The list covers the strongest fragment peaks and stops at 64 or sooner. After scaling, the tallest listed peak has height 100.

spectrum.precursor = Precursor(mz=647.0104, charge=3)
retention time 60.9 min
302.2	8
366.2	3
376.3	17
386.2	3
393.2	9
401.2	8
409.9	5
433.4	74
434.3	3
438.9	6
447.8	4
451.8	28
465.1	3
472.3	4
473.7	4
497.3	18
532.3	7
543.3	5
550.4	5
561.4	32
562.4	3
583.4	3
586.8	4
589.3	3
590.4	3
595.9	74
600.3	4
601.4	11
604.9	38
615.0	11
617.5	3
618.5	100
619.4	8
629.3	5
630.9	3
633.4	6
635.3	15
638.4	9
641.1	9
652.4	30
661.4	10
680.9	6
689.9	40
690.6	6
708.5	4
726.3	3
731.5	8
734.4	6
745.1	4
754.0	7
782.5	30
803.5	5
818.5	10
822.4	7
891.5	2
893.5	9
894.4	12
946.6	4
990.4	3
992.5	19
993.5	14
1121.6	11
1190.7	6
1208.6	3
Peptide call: [TMT6plex]-C[Carbamidomethyl]AATTC[Carbamidomethyl]VQSLGQGK[TMT6plex], probability 99%
Modifications: a TMT 6/10/11-plex tag on the N-terminus, carbamidomethylation on C1, carbamidomethylation on C6 and a TMT 6/10/11-plex tag on K14
Formula: C74[13C]8H141N21[15N]2O26S2
Mass error: +1.3 ppm
Share of listed intensity explained: 72%
Bonds covered: 11 of 13
Protein match: NGFI-A-binding protein 1 (NAB1, Q13506)
Position in protein: 130-143
Fragment annotation:
302.2	8 = unassigned
366.2	3 = unassigned
376.3	17 = y1
386.2	3 = unassigned
393.2	9 = unassigned
401.2	8 = unassigned
409.9	5 = y6^2
433.4	74 = y2
434.3	3 = y2 13C
438.9	6 = unassigned
447.8	4 = unassigned
451.8	28 = unassigned
465.1	3 = unassigned
472.3	4 = unassigned
473.7	4 = y7^2
497.3	18 = b7^2
532.3	7 = b3
543.3	5 = unassigned
550.4	5 = unassigned
561.4	32 = y3
562.4	3 = y3 13C
583.4	3 = unassigned
586.8	4 = unassigned
589.3	3 = unassigned
590.4	3 = unassigned
595.9	74 = b9-H2O^2
600.3	4 = unassigned
601.4	11 = y4-NH3
604.9	38 = b9^2
615.0	11 = unassigned
617.5	3 = unassigned
618.5	100 = y4
619.4	8 = y4 13C
629.3	5 = unassigned
630.9	3 = unassigned
633.4	6 = b4
635.3	15 = unassigned
638.4	9 = unassigned
641.1	9 = prec-H2O^3
652.4	30 = b10-H2O^2
661.4	10 = b10^2
680.9	6 = b11-H2O^2
689.9	40 = b11^2
690.6	6 = unassigned
708.5	4 = unassigned
726.3	3 = unassigned
731.5	8 = y5
734.4	6 = b5
745.1	4 = unassigned
754.0	7 = b12^2
782.5	30 = b13^2
803.5	5 = unassigned
818.5	10 = y6
822.4	7 = unassigned
891.5	2 = unassigned
893.5	9 = unassigned
894.4	12 = b6
946.6	4 = y7
990.4	3 = unassigned
992.5	19 = unassigned
993.5	14 = unassigned
1121.6	11 = b8
1190.7	6 = unassigned
1208.6	3 = b9

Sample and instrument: Sample origin: Homo sapiens. Recorded for this sample: run type: fraction series; strain: Jurkat; material: cells; health: T-cell acute lymphoblastic leukemia cell line; time: 4 hours; tmt channels: vehicle (DMSO) x3, ALV1 1 µM, ALV2 1 µM; fraction: 19. Proteins were digested with trypsin. Data were collected with CID fragmentation on Orbitrap Fusion Lumos. Fragment m/z values are accurate only to about 0.5.